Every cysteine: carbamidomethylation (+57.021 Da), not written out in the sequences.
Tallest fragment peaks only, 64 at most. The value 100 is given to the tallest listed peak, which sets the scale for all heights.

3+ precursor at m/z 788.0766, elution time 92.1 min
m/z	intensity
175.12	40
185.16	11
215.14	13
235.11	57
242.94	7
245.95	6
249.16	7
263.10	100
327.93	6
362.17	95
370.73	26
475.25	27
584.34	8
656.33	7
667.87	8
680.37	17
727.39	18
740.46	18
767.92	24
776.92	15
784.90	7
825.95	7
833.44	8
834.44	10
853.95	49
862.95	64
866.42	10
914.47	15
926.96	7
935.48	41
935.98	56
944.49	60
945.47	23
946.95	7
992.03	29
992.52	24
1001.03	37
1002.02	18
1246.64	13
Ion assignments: 175.12 is y1 +R | 740.46 is y6 | 370.73 is y6(2+) | 727.39 is y13(2+) | 776.92 is y14(2+) +V | 834.44 is y15(2+) +D | 862.95 is y16(2+) +G | 944.49 is y17(2+) +Y | 1001.03 is y18(2+) +L | 263.10 is b2 +DF | 362.17 is b3 +V | 475.25 is b4 +L | 667.87 is y12-H2O(2+) | 767.92 is y14-H2O(2+) | 853.95 is y16-H2O(2+) | 935.48 is y17-H2O(2+) | 935.98 is y17-NH3(2+) | 992.03 is y18-H2O(2+) | 992.52 is y18-NH3(2+) | 235.11 is a2 | 215.14 is internal TL
Matches: {"DFVLYGDVTGETLPDGRPVRR": "fairly confident, 90%"}
PTMs: none
Chemical formula: C104H164N30O33
Share of listed intensity explained: 82%
Cleavages seen: 9 of 20
Protein's organism: Bacillus atrophaeus
Observed mass: 2361.208 Da

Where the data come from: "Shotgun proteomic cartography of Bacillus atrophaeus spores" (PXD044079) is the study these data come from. Species: Bacillus atrophaeus ATCC 9372. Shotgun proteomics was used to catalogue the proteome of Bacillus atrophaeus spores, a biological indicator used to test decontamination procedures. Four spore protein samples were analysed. Proteins were proteolysed with trypsin. The mass spectrometer was Q Exactive HF.